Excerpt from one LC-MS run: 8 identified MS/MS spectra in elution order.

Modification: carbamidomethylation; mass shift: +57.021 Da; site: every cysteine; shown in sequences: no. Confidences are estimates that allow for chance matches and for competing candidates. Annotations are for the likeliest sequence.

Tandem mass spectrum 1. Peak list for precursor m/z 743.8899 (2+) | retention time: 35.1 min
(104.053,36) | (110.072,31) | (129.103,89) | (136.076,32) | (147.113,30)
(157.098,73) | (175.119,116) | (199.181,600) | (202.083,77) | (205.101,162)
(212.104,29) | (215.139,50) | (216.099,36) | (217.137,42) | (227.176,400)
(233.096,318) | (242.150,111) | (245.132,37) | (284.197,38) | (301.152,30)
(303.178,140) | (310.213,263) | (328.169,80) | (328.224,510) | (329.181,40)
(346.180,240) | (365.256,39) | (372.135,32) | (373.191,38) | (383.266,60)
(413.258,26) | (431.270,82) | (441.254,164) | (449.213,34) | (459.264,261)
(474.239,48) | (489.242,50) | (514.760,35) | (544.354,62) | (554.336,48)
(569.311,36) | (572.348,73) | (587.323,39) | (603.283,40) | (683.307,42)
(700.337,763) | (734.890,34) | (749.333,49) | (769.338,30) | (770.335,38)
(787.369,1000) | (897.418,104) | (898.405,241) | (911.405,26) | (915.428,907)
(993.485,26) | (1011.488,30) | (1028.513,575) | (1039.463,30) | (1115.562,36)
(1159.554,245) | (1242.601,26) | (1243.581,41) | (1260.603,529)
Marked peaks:
| m/z | ion |
|---|---|
| 175.119 | y1 +R |
| 303.178 | y2 +Q |
| 489.242 | y4 +GE |
| 603.283 | y5 +N |
| 700.337 | y6 +P |
| 787.369 | y7 +S |
| 915.428 | y8 +Q |
| 1028.513 | y9 +L |
| 514.760 | y9^2 |
| 1159.554 | y10 +M |
| 1260.603 | y11 +T |
| 227.176 | b2 +LI |
| 328.224 | b3 +T |
| 459.264 | b4 +M |
| 572.348 | b5 +L |
| 683.307 | y6-17 |
| 897.418 | y8-18 |
| 898.405 | y8-17 |
| 449.213 | y8-18^2 |
| 1011.488 | y9-17 |
| 1242.601 | y11-18 |
| 1243.581 | y11-17 |
| 310.213 | b3-18 |
| 441.254 | b4-18 |
| 554.336 | b5-18 |
| 199.181 | a2 |
| 431.270 | a4 |
| 544.354 | a5 |
| 205.101 | internal TM-28 |
| 212.104 | internal PN |
| 215.139 | internal IT |
| 216.099 | internal QS |
| 217.137 | internal ML-28 |
| 233.096 | internal TM |
| 242.150 | internal LQ |
| 245.132 | internal ML |
| 328.169 | internal ITM-18 |
| 329.181 | internal LQS |
| 346.180 | internal ITM |
| 373.191 | internal MLQ |
| 474.239 | internal TMLQ |
| 104.053 | immonium M |
Best match: LITMLQSPNGEQR [almost certain]
Chemical formula: C62H107N19O21S | Matched intensity: 91%

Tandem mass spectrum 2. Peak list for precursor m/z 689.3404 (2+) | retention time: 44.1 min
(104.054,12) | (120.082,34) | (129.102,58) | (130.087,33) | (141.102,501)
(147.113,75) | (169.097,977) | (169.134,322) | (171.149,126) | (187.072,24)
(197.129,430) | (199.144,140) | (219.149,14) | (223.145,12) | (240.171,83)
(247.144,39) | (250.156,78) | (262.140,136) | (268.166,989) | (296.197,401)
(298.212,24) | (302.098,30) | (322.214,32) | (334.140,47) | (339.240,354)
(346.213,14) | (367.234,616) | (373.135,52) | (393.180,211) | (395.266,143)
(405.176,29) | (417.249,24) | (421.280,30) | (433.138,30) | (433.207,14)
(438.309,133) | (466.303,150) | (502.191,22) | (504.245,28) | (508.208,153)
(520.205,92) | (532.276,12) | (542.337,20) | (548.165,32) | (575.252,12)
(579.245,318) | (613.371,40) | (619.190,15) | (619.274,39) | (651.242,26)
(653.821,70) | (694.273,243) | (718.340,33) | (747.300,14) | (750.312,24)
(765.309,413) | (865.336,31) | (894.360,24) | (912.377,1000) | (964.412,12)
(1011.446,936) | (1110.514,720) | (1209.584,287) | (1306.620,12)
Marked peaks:
| m/z | ion |
|---|---|
| 147.113 | y1 +K |
| 262.140 | y2 +D |
| 393.180 | y3 +M |
| 508.208 | y4 +D |
| 579.245 | y5 +A |
| 694.273 | y6 +D |
| 765.309 | y7 +A |
| 912.377 | y8 +F |
| 1011.446 | y9 +V |
| 1110.514 | y10 +V |
| 1209.584 | y11 +V |
| 653.821 | y12^2 +P |
| 169.097 | b2 +AP |
| 268.166 | b3 +V |
| 367.234 | b4 +V |
| 466.303 | b5 +V |
| 613.371 | b6 +F |
| 129.102 | y1-18 |
| 130.087 | y1-17 |
| 747.300 | y7-18 |
| 894.360 | y8-18 |
| 250.156 | b3-18 |
| 141.102 | a2 |
| 240.171 | a3 |
| 339.240 | a4 |
| 438.309 | a5 |
| 169.134 | internal PV-28 |
| 171.149 | internal VV-28 |
| 187.072 | internal AD |
| 197.129 | internal PV |
| 199.144 | internal VV |
| 219.149 | internal VF-28 |
| 247.144 | internal VF |
| 296.197 | internal PVV |
| 298.212 | internal VVV |
| 302.098 | internal DAD |
| 334.140 | internal FAD |
| 346.213 | internal VVF |
| 373.135 | internal ADAD |
| 395.266 | internal PVVV |
| 405.176 | internal FADA |
| 417.249 | internal VVFA |
| 433.138 | internal DADM |
| 433.207 | internal VFAD |
| 542.337 | internal PVVVF |
| 104.054 | immonium M |
| 120.082 | immonium F |
Best match: APVVVFADADMDK [almost certain]
Chemical formula: C61H96N14O20S | Matched intensity: 96%

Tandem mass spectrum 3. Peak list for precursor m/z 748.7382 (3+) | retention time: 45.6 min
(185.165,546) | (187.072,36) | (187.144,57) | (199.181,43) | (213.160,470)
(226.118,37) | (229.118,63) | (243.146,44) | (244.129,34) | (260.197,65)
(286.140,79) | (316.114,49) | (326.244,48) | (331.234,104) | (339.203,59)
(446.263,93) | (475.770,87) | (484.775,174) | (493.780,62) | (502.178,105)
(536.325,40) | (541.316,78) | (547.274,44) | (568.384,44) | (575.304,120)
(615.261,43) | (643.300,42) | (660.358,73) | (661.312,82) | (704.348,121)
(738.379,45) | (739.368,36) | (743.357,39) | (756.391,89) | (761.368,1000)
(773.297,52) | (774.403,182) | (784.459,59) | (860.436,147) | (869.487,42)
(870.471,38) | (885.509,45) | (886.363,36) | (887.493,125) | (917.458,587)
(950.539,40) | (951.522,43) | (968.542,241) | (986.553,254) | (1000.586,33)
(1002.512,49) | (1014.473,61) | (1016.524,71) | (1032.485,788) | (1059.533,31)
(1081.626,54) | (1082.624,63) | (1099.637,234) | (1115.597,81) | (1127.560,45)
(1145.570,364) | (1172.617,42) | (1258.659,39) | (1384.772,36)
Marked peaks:
| m/z | ion |
|---|---|
| 260.197 | y2 +IK |
| 331.234 | y3 +A |
| 446.263 | y4 +D |
| 575.304 | y5 +E |
| 704.348 | y6 +E |
| 761.368 | y7 +G |
| 860.436 | y8 +V |
| 917.458 | y9 +G |
| 1032.485 | y10 +D |
| 1145.570 | y11 +I |
| 1258.659 | y12 +I |
| 1016.524 | y19^2 |
| 213.160 | b2 +IV |
| 326.244 | b3 +I |
| 568.384 | b5 +NK |
| 784.459 | b7 +DT |
| 885.509 | b8 +T |
| 986.553 | b9 +T |
| 493.780 | b9^2 |
| 1099.637 | b10 +I |
| 1384.772 | b13 +IDG |
| 743.357 | y7-18 |
| 1014.473 | y10-18 |
| 1127.560 | y11-18 |
| 968.542 | b9-18 |
| 484.775 | b9-18^2 |
| 1081.626 | b10-18 |
| 541.316 | b10-18^2 |
| 185.165 | a2 |
| 187.072 | internal GE |
| 229.118 | internal ID |
| 243.146 | internal NK |
| 244.129 | internal KD |
| 286.140 | internal IDG |
| 316.114 | internal GEE |
| 1082.624 | b10-18 iso1 |
Best match: IVINKDTTTIIDGVGEEDAIK [almost certain]
Chemical formula: C97H166N24O36 | Matched intensity: 79%

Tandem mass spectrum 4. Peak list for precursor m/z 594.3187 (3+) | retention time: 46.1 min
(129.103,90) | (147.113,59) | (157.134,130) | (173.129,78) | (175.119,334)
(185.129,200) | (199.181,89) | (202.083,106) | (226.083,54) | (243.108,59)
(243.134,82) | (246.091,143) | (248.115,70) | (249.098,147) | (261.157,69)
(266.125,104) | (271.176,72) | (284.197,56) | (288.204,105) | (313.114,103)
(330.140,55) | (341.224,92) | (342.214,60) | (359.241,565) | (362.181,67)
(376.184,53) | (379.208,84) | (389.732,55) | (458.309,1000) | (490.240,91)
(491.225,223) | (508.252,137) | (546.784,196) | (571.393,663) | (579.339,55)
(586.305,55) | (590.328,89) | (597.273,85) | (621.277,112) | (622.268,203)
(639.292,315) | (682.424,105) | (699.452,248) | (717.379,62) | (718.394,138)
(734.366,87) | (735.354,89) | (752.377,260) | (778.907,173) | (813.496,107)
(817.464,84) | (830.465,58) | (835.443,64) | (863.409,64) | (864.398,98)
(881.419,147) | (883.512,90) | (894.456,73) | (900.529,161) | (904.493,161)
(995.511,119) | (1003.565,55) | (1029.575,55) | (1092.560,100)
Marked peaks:
| m/z | ion |
|---|---|
| 175.119 | y1 +R |
| 288.204 | y2 +L |
| 359.241 | y3 +A |
| 458.309 | y4 +V |
| 571.393 | y5 +L |
| 699.452 | y6 +Q |
| 813.496 | y7 +N |
| 900.529 | y8 +S |
| 1029.575 | y9 +E |
| 266.125 | b2 +QH |
| 379.208 | b3 +L |
| 508.252 | b4 +E |
| 639.292 | b5 +M |
| 752.377 | b6 +L |
| 881.419 | b7 +E |
| 271.176 | y2-17 |
| 341.224 | y3-18 |
| 342.214 | y3-17 |
| 682.424 | y6-17 |
| 248.115 | b2-18 |
| 249.098 | b2-17 |
| 362.181 | b3-17 |
| 490.240 | b4-18 |
| 491.225 | b4-17 |
| 621.277 | b5-18 |
| 622.268 | b5-17 |
| 734.366 | b6-18 |
| 735.354 | b6-17 |
| 863.409 | b7-18 |
| 864.398 | b7-17 |
| 597.273 | b10-17^2 |
| 157.134 | internal AL-28 |
| 185.129 | internal AL |
| 202.083 | internal SN |
| 243.108 | internal NQ |
| 243.134 | internal LE |
| 284.197 | internal LVA |
| 330.140 | internal SNQ |
Best match: QHLEMLESNQLVALR [almost certain]
Chemical formula: C76H129N23O24S | Matched intensity: 74%

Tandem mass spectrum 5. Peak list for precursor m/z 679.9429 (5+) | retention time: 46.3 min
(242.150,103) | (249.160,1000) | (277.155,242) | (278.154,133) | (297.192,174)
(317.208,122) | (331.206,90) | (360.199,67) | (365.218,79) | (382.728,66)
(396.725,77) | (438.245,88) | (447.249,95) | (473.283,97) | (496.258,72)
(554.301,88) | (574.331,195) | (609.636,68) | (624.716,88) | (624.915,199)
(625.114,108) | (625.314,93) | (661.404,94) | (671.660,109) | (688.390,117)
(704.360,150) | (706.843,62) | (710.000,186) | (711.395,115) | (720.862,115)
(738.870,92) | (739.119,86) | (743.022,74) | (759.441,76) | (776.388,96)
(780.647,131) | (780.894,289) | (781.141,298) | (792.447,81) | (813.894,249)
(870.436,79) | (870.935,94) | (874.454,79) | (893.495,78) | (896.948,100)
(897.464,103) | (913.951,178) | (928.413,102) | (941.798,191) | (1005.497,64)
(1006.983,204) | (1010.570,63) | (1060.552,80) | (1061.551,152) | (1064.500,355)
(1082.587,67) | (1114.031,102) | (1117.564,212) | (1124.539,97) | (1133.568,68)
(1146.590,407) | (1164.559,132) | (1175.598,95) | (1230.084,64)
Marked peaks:
| m/z | ion |
|---|---|
| 360.199 | y3 +GQR |
| 473.283 | y4 +L |
| 574.331 | y5 +T |
| 711.395 | y6 +H |
| 874.454 | y7 +Y |
| 1005.497 | y8 +M |
| 1175.598 | y10 +GL |
| 813.894 | y14^2 |
| 870.436 | y15^2 +L |
| 609.636 | y16^3 +S |
| 1006.983 | y18^2 +GE |
| 671.660 | y18^3 |
| 1064.500 | y19^2 +D |
| 710.000 | y19^3 |
| 1114.031 | y20^2 +V |
| 743.022 | y20^3 |
| 1164.559 | y21^2 +T |
| 1230.084 | y22^2 +M |
| 941.798 | y26^3 |
| 624.716 | y29^5 +PAK |
| 277.155 | b2 +YL |
| 249.160 | a2 |
| 297.192 | internal PAK |
| 365.218 | internal PGPI |
| 496.258 | internal PGPIM |
| 624.915 | y29^5 iso1 |
| 625.114 | y29^5 iso2 |
| 625.314 | y29^5 iso3 |
| 870.935 | y15^2 iso1 |
Best match: YLPAKPGPIMTVDGESLGEHQGLMYHTLGQR [almost certain]
Chemical formula: C150H235N41O45S2 | Matched intensity: 52%

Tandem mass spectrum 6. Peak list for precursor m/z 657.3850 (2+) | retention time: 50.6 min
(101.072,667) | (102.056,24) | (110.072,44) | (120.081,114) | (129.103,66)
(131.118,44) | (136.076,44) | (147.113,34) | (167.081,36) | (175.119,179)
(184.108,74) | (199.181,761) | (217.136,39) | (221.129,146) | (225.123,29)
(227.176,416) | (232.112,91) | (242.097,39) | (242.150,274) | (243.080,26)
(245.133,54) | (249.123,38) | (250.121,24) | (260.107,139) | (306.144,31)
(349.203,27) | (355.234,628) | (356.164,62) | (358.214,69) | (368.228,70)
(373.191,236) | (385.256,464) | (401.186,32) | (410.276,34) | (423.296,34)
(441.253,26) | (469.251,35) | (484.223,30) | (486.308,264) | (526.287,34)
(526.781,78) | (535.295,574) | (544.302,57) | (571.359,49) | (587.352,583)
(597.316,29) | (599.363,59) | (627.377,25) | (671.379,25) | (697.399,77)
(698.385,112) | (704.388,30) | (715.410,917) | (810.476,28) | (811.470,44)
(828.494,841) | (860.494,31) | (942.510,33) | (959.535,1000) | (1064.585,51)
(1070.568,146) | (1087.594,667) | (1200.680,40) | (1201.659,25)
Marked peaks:
| m/z | ion |
|---|---|
| 175.119 | y1 +R |
| 385.256 | y3 +PL |
| 486.308 | y4 +T |
| 587.352 | y5 +T |
| 715.410 | y6 +Q |
| 959.535 | y8 +ML |
| 1087.594 | y9 +Q |
| 544.302 | y9^2 |
| 1200.680 | y10 +L |
| 227.176 | b2 +LL |
| 355.234 | b3 +Q |
| 599.363 | b5 +ML |
| 368.228 | y3-17 |
| 697.399 | y6-18 |
| 698.385 | y6-17 |
| 349.203 | y6-18^2 |
| 942.510 | y8-17 |
| 1070.568 | y9-17 |
| 535.295 | y9-18^2 |
| 469.251 | b4-17 |
| 199.181 | a2 |
| 571.359 | a5 |
| 217.136 | internal ML-28 |
| 232.112 | internal QM-28 |
| 242.150 | internal LQ |
| 245.133 | internal ML |
| 260.107 | internal QM |
| 373.191 | internal LQM |
| 101.072 | immonium Q |
Best match: LLQMLQTTPLR [almost certain]
Chemical formula: C58H104N16O16S | Matched intensity: 79%

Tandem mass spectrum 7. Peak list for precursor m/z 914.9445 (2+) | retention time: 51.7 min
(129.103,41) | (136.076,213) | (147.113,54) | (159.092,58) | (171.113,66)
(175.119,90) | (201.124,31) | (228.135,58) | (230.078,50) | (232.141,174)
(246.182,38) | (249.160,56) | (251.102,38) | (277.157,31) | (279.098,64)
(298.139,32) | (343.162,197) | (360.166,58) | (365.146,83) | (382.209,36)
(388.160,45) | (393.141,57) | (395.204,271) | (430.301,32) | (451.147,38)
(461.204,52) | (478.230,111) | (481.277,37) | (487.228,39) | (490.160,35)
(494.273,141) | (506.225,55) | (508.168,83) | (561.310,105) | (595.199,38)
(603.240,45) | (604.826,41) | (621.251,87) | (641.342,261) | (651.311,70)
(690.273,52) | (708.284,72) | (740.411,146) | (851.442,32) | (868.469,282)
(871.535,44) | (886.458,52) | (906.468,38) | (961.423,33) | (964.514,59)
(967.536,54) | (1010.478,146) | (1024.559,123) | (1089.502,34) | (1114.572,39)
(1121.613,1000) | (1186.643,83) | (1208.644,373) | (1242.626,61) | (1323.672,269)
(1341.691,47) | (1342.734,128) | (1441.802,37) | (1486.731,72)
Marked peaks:
| m/z | ion |
|---|---|
| 175.119 | y1 +R |
| 232.141 | y2 +G |
| 395.204 | y3 +Y |
| 494.273 | y4 +V |
| 641.342 | y5 +F |
| 740.411 | y6 +V |
| 868.469 | y7 +Q |
| 967.536 | y8 +V |
| 1024.559 | y9 +G |
| 1121.613 | y10 +P |
| 561.310 | y10^2 |
| 1208.644 | y11 +S |
| 604.826 | y11^2 |
| 1323.672 | y12 +D |
| 1486.731 | y13 +Y |
| 171.113 | b2 +LG |
| 228.135 | b3 +G |
| 343.162 | b4 +D |
| 506.225 | b5 +Y |
| 621.251 | b6 +D |
| 708.284 | b7 +S |
| 961.423 | b10 +PGV |
| 851.442 | y7-17 |
| 603.240 | b6-18 |
| 690.273 | b7-18 |
| 478.230 | a5 |
| 230.078 | internal GGD |
| 251.102 | internal DY-28 |
| 279.098 | internal DY |
| 382.209 | internal PGVQ |
| 393.141 | internal GGDY |
| 451.147 | internal GDYD |
| 481.277 | internal PGVQV |
| 136.076 | immonium Y |
Best match: LGGDYDSPGVQVFVYGR [almost certain]
Chemical formula: C83H121N21O26 | Matched intensity: 74%

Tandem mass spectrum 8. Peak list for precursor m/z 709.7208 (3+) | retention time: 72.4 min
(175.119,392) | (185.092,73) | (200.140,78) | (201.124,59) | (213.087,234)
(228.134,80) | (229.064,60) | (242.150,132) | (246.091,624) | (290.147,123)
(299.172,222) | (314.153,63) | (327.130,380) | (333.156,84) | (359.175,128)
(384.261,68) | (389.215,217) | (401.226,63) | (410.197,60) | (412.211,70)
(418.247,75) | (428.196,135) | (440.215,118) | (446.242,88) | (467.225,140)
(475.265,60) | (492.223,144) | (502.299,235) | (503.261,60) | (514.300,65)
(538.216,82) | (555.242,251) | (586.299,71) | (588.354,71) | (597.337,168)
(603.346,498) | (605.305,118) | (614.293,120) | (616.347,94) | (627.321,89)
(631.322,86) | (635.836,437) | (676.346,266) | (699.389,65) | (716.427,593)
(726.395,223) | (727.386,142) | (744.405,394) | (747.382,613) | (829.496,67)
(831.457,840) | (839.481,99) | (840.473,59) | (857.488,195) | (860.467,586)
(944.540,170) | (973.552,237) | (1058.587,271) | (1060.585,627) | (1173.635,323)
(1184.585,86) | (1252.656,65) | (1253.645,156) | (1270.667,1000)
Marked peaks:
| m/z | ion |
|---|---|
| 175.119 | y1 +R |
| 290.147 | y2 +D |
| 389.215 | y3 +V |
| 502.299 | y4 +L |
| 603.346 | y5 +T |
| 716.427 | y6 +L |
| 831.457 | y7 +D |
| 944.540 | y8 +L |
| 1058.587 | y9 +N |
| 1270.667 | y11 +PD |
| 635.836 | y11^2 |
| 242.150 | b2 +IQ |
| 299.172 | b3 +G |
| 597.337 | b7 |
| 744.405 | b8 +F |
| 857.488 | b9 +I |
| 1252.656 | y11-18 |
| 1253.645 | y11-17 |
| 627.321 | y11-17^2 |
| 726.395 | b8-18 |
| 839.481 | b9-18 |
| 829.496 | a9 |
| 185.092 | internal PD-28 |
| 200.140 | internal NL-28 |
| 213.087 | internal PD |
| 228.134 | internal NL |
| 327.130 | internal PDN |
| 333.156 | internal GAGF |
| 440.215 | internal IPDN |
| 555.242 | internal PDNLD |
| 727.386 | b8-18 iso1 |
| 840.473 | b9-18 iso1 |
Best match: IQGIGAGFIPDNLDLTLVDR [almost certain]
Chemical formula: C95H155N25O30 | Matched intensity: 60%
Likely also present: MNISLIAALAMDR (2+, m/z 709.88): b2 246.091, b3 359.175, y4 492.223, y5 605.305, y6 676.346, y7 747.382, y8 860.467, y9 973.552, y10 1060.585

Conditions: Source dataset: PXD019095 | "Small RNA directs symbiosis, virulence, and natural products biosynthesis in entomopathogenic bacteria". Taxon: Photorhabdus laumondii. The proteins were cleaved with trypsin. Spectra were acquired on Q Exactive.